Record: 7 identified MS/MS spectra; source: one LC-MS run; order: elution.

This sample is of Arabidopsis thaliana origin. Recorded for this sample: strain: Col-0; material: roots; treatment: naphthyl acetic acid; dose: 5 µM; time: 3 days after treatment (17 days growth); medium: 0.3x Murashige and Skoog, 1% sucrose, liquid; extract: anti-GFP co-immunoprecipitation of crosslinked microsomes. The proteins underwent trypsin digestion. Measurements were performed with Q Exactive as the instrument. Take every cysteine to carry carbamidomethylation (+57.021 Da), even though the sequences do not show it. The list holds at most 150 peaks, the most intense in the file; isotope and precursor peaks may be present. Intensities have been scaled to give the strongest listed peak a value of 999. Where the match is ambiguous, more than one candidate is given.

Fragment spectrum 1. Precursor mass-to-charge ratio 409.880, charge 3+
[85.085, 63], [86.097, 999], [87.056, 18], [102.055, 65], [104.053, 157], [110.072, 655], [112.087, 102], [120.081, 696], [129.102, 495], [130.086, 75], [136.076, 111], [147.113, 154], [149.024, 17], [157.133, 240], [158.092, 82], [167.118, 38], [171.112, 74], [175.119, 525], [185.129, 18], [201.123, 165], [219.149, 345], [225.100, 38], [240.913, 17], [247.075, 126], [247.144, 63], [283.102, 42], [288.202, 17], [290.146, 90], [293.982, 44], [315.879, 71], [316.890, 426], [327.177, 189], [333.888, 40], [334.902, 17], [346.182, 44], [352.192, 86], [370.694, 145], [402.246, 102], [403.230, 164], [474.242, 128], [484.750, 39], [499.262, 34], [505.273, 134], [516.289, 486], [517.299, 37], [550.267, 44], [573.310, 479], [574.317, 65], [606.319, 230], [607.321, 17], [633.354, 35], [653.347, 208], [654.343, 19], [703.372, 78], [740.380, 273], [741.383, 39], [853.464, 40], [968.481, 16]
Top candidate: KMDLSHNNLR, 99%
Monoisotopic mass: 1226.6190 Da
Labelled peaks: y1 (175.119), y2 (288.202), y3 (402.246), y4 (516.289), y5 (653.347), y5 2+ (327.177), y6 (740.380), y6 2+ (370.694), y7 (853.464), y8 2+ (484.750), y9 2+ (550.267), y1-NH3 (158.092), y4-NH3 (499.262), int LS (201.123), int SH (225.100), int MD (247.075), imm L/I (86.097), imm N (87.056), imm M (104.053), imm H (110.072), imm R-NH3 (112.087), y6 isotope (741.383)

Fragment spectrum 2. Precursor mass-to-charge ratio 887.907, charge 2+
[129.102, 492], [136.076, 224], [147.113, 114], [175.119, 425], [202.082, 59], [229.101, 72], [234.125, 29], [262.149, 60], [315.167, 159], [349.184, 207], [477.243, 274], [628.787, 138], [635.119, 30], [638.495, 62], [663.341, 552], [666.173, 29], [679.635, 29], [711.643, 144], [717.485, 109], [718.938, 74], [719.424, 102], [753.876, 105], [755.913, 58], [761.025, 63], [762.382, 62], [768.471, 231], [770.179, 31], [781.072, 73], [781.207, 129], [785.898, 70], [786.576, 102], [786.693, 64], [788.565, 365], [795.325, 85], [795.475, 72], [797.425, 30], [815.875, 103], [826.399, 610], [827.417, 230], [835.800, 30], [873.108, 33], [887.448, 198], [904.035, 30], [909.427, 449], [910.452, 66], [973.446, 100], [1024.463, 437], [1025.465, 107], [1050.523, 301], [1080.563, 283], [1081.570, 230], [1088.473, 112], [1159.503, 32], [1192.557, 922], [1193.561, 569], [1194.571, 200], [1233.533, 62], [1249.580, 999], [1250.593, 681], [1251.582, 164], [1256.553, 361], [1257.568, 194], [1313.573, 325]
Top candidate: LSNFGPADM[Oxidation]YSVQSSR, 99%
Monoisotopic mass: 1773.7992 Da
Labelled peaks: y1 (175.119), y2 (262.149), y3 (349.184), y4 (477.243), y6 (663.341), y7 (826.399), y8 (973.446), y9 (1088.473), y10 (1159.503), y11 (1256.553), y11 2+ (628.787), y12 (1313.573), b3 (315.167), y9-CH4SO (1024.463), y11-CH4SO (1192.557), y12-CH4SO (1249.580), imm Y (136.076), y9-CH4SO isotope (1025.465), y11-CH4SO isotope (1193.561), y11-CH4SO 2nd isotope (1194.571), y12-CH4SO isotope (1250.593)

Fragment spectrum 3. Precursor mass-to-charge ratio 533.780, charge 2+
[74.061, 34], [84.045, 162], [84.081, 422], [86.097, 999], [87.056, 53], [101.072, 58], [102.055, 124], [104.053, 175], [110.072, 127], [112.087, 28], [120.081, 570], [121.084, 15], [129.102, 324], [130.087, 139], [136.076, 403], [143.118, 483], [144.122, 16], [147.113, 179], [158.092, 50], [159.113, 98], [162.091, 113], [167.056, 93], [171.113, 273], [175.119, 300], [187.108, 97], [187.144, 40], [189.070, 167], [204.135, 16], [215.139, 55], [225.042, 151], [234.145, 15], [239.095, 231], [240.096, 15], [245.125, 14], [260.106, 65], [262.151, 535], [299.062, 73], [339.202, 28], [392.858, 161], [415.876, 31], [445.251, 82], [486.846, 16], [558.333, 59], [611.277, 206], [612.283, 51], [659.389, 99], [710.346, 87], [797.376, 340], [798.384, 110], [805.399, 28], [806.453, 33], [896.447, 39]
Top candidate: GLVSVSFDSR, 99%
Monoisotopic mass: 1065.5455 Da
Labelled peaks: y1 (175.119), y2 (262.151), y5 (611.277), y6 (710.346), y7 (797.376), y8 (896.447), b2 (171.113), y1-NH3 (158.092), y2-NH3 (245.125), b4-H2O (339.202), a2 (143.118), int VS-CO (159.113), int VS (187.108), imm L/I (86.097), imm R-NH3 (112.087), imm F (120.081), imm F isotope (121.084), a2 isotope (144.122), y5 isotope (612.283), y7 isotope (798.384)

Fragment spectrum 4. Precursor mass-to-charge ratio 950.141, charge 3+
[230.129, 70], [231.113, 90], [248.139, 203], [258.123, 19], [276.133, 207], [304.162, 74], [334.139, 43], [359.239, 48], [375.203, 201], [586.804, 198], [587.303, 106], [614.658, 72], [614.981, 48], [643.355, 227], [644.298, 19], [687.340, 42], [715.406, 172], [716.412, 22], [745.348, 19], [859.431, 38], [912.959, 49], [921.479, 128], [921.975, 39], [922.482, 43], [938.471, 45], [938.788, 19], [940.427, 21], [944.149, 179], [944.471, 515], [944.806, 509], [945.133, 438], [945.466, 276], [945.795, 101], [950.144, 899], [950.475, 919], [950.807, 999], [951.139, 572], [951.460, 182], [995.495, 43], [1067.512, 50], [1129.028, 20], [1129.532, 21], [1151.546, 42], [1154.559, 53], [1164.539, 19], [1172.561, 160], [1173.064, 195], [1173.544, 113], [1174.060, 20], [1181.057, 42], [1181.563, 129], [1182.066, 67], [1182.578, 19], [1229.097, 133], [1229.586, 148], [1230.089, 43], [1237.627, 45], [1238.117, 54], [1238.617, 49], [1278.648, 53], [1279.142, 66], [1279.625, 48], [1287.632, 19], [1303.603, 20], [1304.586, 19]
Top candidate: QFVISSETDAIREAEERGDQVEIAR, 90%
Monoisotopic mass: 2847.3999 Da
Labelled peaks: y3 (359.239), y6 (715.406), y10 2+ (586.804), y16 2+ (921.479), y22 2+ (1237.627), b2 (276.133), b3 (375.203), b19 2+ (1067.512), b21 2+ (1181.057), y16-NH3 2+ (912.959), y20-NH3 2+ (1129.028), y22-NH3 2+ (1229.097), y23-NH3 2+ (1278.648), b2-H2O (258.123), b21-NH3 2+ (1172.561), a2 (248.139), precursor-H2O 3+ (944.149), precursor-NH3 3+ (944.471), precursor 3+ (950.144), y10 2+ isotope (587.303), y6 isotope (716.412), y16 2+ isotope (921.975), y16 2+ 2nd isotope (922.482), precursor-NH3 3+ isotope (944.806), precursor-NH3 3+ 2nd isotope (945.133), precursor-NH3 3+ 3rd isotope (945.466), precursor 3+ isotope (950.475), precursor 3+ 2nd isotope (950.807), precursor 3+ 3rd isotope (951.139), y20-NH3 2+ isotope (1129.532), b21-NH3 2+ isotope (1173.064), y23-NH3 2+ isotope (1279.142)

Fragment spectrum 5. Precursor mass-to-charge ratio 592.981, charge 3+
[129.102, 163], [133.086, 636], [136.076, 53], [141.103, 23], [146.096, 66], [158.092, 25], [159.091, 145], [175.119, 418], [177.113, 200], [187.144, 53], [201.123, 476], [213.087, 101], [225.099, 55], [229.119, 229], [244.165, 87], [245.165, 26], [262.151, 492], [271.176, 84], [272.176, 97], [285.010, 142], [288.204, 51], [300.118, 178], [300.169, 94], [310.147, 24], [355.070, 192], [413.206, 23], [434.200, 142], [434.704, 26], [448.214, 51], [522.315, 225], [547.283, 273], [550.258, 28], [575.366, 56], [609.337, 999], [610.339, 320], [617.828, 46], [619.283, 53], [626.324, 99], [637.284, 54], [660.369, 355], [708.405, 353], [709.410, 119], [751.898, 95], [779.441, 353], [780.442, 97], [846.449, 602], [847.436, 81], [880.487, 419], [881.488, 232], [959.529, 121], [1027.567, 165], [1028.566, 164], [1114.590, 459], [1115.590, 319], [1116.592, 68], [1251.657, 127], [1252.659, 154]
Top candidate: LPDSLHSFTAVSSFLR, 98%
Monoisotopic mass: 1775.9206 Da
Labelled peaks: y1 (175.119), y2 (288.204), y5 (609.337), y6 (708.405), y7 (779.441), y8 (880.487), y9 (1027.567), y10 (1114.590), y11 (1251.657), y11 2+ (626.324), b4 (413.206), y1-NH3 (158.092), y2-NH3 (271.176), int PDS (300.118), y5 isotope (610.339), y6 isotope (709.410), y7 isotope (780.442), y8 isotope (881.488), y9 isotope (1028.566), y10 isotope (1115.590), y10 2nd isotope (1116.592), y11 isotope (1252.659)

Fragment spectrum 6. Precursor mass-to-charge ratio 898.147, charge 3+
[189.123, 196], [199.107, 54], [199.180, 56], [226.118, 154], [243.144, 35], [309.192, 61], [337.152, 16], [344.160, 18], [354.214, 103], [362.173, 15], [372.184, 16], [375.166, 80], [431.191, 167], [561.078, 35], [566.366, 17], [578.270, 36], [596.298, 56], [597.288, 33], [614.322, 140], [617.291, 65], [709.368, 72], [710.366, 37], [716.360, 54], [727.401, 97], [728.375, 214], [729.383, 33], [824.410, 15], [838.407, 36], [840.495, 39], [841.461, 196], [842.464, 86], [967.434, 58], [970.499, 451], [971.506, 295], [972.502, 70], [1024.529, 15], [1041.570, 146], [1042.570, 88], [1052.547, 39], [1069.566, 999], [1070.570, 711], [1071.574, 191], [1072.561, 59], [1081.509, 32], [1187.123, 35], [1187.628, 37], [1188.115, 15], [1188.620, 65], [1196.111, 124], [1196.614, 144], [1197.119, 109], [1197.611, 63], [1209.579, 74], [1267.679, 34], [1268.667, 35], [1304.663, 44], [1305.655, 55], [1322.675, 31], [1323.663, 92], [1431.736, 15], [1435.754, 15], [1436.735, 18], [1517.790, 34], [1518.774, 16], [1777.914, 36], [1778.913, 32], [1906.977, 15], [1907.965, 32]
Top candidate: KGPAPYNLEVPTYSFLEENKLLIG, 99%
Monoisotopic mass: 2691.4160 Da
Labelled peaks: y2 (189.123), b4 (354.214), b6 (614.322), b7 (728.375), b8 (841.461), b9 (970.499), b10 (1069.566), b12 (1267.679), b14 (1517.790), b16 (1777.914), b17 (1906.977), b21 2+ (1196.111), b10-NH3 (1052.547), b15-NH3 2+ (824.410), b21-H2O 2+ (1187.123), a10 (1041.570), int PT (199.107), int GPA (226.118), int NK (243.144), int PTY-H2O (344.160), int PTY (362.173), int PYN (375.166), int PYNLE (617.291), int PYNLEV (716.360), b7 isotope (729.383), b8 isotope (842.464), b9 isotope (971.506), b9 2nd isotope (972.502), a10 isotope (1042.570), b10 isotope (1070.570), b10 2nd isotope (1071.574), b21-H2O 2+ isotope (1187.628), b21 2+ isotope (1196.614), b21 2+ 2nd isotope (1197.119), b21 2+ 3rd isotope (1197.611), b16 isotope (1778.913), b17 isotope (1907.965)

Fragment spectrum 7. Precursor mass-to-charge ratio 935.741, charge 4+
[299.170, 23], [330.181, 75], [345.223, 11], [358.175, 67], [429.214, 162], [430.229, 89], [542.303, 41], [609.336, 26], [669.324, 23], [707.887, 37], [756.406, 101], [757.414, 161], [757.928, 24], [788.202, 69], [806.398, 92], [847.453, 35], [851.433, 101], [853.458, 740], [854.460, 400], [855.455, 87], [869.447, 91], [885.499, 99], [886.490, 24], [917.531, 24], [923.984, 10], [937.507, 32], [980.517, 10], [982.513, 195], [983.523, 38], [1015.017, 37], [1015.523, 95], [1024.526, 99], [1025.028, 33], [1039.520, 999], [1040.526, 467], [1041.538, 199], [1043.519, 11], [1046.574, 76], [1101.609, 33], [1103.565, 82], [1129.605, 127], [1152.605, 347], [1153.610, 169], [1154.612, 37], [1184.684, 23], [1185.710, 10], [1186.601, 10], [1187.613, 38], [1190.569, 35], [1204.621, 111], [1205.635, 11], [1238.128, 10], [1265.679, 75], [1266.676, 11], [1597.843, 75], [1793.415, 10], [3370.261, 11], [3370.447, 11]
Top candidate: HKLPEVNVEASPLVMSLDSPPYAILGEPFTYAVR, 90%
Monoisotopic mass: 3738.9331 Da
Labelled peaks: y3 (345.223), y5 (609.336), y6 (756.406), y7 (853.458), y8 (982.513), y9 (1039.520), y10 (1152.605), y11 (1265.679), y15 2+ (847.453), y32 4+ (869.447), b8 (917.531), b9 (1046.574), b11 (1204.621), b13 2+ (707.887), b14 2+ (757.414), b18 2+ (980.517), b23 2+ (1238.128), y33-NH3 2+ (1793.415), b11-NH3 (1187.613), b19-H2O 2+ (1015.017), b19-NH3 2+ (1015.523), int PPY (358.175), int PPYA (429.214), y7 isotope (854.460), y8 isotope (983.523), y9 isotope (1040.526), y9 2nd isotope (1041.538), y10 isotope (1153.610), y10 2nd isotope (1154.612), b11 isotope (1205.635), y11 isotope (1266.676)